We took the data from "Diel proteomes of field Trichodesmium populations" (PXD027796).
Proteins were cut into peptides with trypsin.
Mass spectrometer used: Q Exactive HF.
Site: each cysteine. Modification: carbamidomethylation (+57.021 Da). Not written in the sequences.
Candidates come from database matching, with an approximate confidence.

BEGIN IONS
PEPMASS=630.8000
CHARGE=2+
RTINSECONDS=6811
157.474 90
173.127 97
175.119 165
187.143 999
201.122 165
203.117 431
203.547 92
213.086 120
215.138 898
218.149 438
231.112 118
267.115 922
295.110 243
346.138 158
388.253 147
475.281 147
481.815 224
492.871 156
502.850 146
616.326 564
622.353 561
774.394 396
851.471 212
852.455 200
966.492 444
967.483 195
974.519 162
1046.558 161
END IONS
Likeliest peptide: M(+15.99)FDTQFSGIAK (confidence 0.99)
Matched intensity: 41%; Cleavages seen: 6 of 10; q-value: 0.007; Order not fixed by the main ion series: M1-F2, T4-Q5, G8-I9, A10-K11
Identified fragments:
267.115  a2
622.353  y6
966.492  y9
218.149  y2
295.110  b2
851.471  y8
201.122  y2-NH3
346.138  b3-CH4SO
388.253  y4
475.281  y5
231.112  b2-CH4SO